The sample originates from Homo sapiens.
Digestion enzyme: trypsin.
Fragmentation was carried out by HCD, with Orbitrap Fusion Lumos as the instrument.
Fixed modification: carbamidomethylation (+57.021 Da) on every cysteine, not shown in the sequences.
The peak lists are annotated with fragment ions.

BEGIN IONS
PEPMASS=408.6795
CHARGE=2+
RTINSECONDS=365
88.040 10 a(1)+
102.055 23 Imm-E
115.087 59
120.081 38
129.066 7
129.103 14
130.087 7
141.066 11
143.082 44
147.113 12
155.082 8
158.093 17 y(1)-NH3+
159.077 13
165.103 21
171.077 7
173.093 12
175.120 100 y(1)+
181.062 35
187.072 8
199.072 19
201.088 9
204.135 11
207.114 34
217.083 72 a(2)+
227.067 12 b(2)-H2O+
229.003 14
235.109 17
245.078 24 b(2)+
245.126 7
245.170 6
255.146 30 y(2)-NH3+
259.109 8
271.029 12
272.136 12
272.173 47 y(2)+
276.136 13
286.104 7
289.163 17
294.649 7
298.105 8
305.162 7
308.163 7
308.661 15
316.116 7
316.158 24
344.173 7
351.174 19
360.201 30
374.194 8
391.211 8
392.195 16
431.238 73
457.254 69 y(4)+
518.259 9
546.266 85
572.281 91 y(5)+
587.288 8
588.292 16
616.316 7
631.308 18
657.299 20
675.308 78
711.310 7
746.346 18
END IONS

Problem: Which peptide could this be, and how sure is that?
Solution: DEDGQPR
Chance of being right: 0.90